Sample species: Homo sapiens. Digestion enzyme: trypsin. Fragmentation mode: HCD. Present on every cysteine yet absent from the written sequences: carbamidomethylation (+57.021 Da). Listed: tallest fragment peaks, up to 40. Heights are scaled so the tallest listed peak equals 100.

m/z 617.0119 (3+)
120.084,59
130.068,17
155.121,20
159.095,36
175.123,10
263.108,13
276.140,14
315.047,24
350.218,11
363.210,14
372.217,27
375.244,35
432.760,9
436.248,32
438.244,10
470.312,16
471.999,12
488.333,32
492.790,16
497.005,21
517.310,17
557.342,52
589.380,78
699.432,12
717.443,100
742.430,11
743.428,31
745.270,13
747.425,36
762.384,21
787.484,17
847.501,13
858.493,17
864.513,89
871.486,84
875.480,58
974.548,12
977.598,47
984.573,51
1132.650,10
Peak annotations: 470.31 y4-H2O | 350.22 y6-H2O++ | 120.08 imm F
Suggested sequence: [+42.0106]-LTTLSWQLFQTLSLR
Certainty: tentative, 60%